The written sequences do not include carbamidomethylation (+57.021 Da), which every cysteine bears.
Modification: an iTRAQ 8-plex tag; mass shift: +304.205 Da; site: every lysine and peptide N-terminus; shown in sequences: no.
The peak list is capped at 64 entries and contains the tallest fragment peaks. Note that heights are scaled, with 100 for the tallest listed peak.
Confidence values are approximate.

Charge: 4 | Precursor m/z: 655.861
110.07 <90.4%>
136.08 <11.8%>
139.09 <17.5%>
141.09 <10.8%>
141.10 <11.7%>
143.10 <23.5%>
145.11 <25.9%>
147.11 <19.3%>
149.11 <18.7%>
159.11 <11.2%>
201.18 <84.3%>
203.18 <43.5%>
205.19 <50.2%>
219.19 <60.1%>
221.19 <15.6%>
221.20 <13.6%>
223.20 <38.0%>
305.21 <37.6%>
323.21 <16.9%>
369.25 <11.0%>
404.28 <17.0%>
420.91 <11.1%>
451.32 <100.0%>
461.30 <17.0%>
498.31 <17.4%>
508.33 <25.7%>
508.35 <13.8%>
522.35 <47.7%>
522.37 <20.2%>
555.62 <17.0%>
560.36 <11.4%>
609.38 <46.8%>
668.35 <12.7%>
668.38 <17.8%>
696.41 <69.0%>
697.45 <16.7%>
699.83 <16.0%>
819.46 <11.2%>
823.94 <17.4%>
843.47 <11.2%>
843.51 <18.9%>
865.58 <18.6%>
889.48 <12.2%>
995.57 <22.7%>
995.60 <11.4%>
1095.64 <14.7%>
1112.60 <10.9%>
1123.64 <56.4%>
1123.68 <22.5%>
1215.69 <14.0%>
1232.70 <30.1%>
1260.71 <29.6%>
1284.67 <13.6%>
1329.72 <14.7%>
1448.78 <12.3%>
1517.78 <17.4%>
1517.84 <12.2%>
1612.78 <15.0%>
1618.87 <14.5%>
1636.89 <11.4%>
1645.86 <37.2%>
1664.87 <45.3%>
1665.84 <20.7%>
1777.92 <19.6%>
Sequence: KEEQHSTSELFSSAK, very strong, 99%
Backbone bonds with an ion: 11 of 14
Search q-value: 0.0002
Neutral mass: 2619.415 Da
Order taken from the database: S6-T7, S8-E9
Assigned peaks:
- 451.32: y(1)
- 110.07: immonium H
- 696.41: y(4)
- 1123.64: b(4)
- 522.35: y(2)
- 609.38: y(3)
- 1664.87: b(9)
- 305.21: tag ion
- 1232.70: a(5)
- 1260.71: b(5)
- 1777.92: b(10)
- 498.31: b(3)++
- 823.94: b(9)-H2O++
- 555.62: b(9)+++
- 1329.72: b(6)-H2O
- 1448.78: b(7)
- 889.48: b(10)++
- 1517.84: b(8)-H2O
- 995.60: b(3)
- 843.47: y(5)
- 420.91: b(5)+++
- 369.25: b(1)++

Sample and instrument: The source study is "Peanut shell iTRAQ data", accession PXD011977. Biological source: Arachis hypogaea. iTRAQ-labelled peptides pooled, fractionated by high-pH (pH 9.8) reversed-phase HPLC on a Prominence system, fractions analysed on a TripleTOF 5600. Sample conditions: run type: fraction series; material: shell; extract: high-pH reversed-phase peptide fraction; itraq channels: mixed treatment conditions. Proteolysis was carried out with trypsin. The spectra were recorded on TripleTOF 5600.